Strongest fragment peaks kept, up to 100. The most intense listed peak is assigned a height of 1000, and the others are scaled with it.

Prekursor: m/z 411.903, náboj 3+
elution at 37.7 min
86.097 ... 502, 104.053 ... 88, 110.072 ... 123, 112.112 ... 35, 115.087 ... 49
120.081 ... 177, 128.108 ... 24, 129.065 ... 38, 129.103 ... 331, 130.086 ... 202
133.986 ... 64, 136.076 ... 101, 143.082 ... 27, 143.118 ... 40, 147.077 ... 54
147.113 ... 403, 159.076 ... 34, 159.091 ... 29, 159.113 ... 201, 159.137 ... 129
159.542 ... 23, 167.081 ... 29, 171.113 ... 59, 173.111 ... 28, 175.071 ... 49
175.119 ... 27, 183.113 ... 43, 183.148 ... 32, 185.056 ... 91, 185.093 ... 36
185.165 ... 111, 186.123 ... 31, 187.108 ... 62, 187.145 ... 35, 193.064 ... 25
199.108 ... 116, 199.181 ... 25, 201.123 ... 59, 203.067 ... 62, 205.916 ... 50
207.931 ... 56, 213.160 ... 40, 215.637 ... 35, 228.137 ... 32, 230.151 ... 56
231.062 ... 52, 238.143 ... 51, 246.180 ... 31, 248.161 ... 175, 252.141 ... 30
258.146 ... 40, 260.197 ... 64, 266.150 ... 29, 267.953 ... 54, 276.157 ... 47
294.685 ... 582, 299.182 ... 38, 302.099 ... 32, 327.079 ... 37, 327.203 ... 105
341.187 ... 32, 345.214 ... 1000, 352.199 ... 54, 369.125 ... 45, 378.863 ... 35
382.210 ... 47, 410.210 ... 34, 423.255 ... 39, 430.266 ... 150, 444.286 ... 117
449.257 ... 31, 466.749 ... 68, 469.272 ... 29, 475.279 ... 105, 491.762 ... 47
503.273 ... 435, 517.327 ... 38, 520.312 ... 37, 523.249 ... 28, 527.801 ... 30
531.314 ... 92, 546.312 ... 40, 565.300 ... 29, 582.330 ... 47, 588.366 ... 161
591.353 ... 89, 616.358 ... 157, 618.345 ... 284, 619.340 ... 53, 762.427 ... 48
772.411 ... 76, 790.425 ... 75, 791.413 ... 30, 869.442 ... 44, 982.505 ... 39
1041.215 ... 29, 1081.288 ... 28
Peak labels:
147.113 y_1+ +K
248.161 y_2+ +T
345.214 y_3+ +P
173.111 y_3++
444.286 y_4+ +V
531.314 y_5+ +S
618.345 y_6+ +S
546.312 y_10++
143.082 b_2+ +AA
299.182 b_3+ +R
503.273 b_5+ +FG
252.141 b_5++
616.358 b_6+ +I
352.199 b_7++ +S
790.425 b_8+ +S
129.103 y_1-H2O+
130.086 y_1-NH3+
230.151 y_2-H2O+
327.203 y_3-H2O+
772.411 b_8-H2O+
115.087 a_2+
475.279 a_5+
588.366 a_6+
762.427 a_8+
143.118 int GI-CO
147.077 int SS-CO
159.113 int SV-CO
171.113 int GI
175.071 int SS
183.113 int IS-H2O
187.108 int SV
199.108 int PT
201.123 int IS
258.146 int GIS
86.097 L/I immonium
120.081 F immonium
Plausible peptides:
  AARFGISSVPTK: almost certain
Matched intensity: 61% | Cleavages seen: 9 of 11 | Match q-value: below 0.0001 | Measured neutral mass: 1232.687 Da | Residues the ladder does not order: F4-G5

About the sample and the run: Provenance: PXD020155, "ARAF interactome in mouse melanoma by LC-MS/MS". Species: Mus musculus. Recorded for this sample: strain: NRAS-mutated mouse melanoma cells; material: cultured melanoma cells; medium: HAM F-12 with 10% fetal bovine serum; extract: anti-ARAF immunoprecipitation, on-bead tryptic digest. Cleavage enzyme: trypsin. Instrument and fragmentation method: Q Exactive HF-X, HCD.